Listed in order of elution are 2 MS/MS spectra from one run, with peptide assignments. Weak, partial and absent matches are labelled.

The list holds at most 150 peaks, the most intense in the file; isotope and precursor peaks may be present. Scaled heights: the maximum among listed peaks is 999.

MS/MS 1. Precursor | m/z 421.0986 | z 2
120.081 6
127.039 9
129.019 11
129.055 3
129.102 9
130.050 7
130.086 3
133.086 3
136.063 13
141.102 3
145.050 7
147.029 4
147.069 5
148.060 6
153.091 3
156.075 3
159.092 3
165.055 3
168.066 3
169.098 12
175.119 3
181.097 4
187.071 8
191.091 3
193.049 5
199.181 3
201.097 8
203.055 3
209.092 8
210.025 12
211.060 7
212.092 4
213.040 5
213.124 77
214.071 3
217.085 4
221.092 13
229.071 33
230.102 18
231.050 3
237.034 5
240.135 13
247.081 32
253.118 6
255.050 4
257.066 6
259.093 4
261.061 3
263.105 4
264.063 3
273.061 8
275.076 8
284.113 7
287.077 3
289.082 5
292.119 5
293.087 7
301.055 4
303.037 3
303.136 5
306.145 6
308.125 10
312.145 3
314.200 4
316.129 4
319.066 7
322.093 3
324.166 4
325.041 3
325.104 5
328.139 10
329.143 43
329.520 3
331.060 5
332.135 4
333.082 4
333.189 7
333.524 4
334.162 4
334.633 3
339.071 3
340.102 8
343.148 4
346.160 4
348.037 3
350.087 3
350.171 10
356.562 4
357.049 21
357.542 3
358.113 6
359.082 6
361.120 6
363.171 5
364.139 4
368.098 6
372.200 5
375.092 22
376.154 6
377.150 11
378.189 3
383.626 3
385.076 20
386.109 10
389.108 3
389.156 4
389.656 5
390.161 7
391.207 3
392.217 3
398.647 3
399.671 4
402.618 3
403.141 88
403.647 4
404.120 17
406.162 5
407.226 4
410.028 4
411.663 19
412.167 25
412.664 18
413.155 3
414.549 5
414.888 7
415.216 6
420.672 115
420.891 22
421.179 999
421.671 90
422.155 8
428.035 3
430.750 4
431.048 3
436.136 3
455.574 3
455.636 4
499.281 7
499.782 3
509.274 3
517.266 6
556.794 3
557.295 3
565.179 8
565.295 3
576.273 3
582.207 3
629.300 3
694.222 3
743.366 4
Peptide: no confident match

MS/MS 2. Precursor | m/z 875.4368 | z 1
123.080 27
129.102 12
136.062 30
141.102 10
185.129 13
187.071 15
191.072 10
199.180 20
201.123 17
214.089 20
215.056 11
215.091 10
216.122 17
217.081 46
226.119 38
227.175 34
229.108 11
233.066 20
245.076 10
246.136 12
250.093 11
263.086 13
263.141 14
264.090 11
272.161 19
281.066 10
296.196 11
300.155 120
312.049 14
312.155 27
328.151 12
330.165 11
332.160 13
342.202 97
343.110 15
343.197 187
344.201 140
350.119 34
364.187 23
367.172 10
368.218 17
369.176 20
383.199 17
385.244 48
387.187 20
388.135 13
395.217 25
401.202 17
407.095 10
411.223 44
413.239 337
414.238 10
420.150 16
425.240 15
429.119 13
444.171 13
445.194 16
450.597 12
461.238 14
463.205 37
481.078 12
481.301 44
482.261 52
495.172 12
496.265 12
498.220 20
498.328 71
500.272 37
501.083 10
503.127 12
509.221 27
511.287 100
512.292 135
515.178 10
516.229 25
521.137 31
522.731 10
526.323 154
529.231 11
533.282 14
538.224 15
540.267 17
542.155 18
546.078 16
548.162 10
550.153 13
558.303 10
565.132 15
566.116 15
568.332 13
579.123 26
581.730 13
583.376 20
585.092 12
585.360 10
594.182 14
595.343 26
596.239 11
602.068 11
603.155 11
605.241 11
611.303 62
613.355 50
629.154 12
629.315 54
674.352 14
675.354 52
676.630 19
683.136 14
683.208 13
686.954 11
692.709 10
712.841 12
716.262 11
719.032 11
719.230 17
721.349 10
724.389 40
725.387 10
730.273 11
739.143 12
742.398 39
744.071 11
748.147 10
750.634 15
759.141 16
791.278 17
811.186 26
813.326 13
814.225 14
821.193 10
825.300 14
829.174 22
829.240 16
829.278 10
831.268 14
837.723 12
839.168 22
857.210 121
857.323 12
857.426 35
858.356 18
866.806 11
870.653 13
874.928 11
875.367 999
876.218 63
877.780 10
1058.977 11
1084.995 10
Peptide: LLDALSED, probability 0.95
Fragment ions:
m/z 199.180: a2+
m/z 227.175: b2+
m/z 245.076: y2-H2O+
m/z 263.086: y2+
m/z 272.161: internal-ALS
m/z 300.155: internal-LDA
m/z 312.155: internal-LSE-H2O
m/z 330.165: internal-LSE
m/z 342.202: b3+
m/z 350.119: y3+
m/z 385.244: a4+
m/z 387.187: internal-DALS
m/z 401.202: internal-ALSE
m/z 413.239: b4+
m/z 414.238: b4+ 13C
m/z 445.194: y4-H2O+
m/z 463.205: y4+
m/z 498.328: a5+
m/z 516.229: y5-H2O+
m/z 526.323: b5+
m/z 585.360: a6+
m/z 595.343: b6-H2O+
m/z 613.355: b6+
m/z 724.389: b7-H2O+
m/z 725.387: b7-H2O+ 13C
m/z 742.398: b7+
m/z 857.426: precursor-H2O+

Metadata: The sample was obtained from Homo sapiens. Sample details: strain: A375; material: melanoma cells; extract: MHC class I immunopeptides (mild acid elution); method: Orbitrap Astral, data dependent acquisition. The workflow contained no protease digestion step. The fragments were produced by HCD.